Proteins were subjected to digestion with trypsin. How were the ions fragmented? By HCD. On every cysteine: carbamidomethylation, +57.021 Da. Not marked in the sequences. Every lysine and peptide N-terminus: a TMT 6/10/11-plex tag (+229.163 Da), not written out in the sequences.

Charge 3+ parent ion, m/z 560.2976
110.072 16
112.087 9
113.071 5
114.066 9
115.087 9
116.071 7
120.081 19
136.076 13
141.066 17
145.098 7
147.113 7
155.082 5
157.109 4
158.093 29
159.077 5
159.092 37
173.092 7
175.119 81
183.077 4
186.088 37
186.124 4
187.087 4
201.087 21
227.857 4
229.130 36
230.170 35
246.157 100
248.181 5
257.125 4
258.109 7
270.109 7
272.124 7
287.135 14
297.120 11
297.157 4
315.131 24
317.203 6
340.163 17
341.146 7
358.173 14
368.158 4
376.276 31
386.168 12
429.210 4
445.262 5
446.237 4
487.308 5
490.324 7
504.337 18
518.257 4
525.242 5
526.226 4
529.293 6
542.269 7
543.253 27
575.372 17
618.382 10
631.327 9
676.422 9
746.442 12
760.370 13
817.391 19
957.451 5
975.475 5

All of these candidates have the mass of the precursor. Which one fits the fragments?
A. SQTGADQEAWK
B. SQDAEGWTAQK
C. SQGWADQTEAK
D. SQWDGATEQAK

Chosen: B (SQDAEGWTAQK). The b and y ions that match come to 3 for A, 9 for B, 3 for C and 5 for D.

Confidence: near certain, 99%
Assigned peaks: [(159.092, "W immonium"), (230.170, "whole tag"), (258.109, "internal-AEG"), (315.131, "internal-QDA"), (317.203, "b1"), (376.276, "y1"), (445.262, "b2"), (487.308, "y2-NH3"), (504.337, "y2"), (575.372, "y3"), (631.327, "b4"), (676.422, "y4"), (760.370, "b5"), (817.391, "b6")]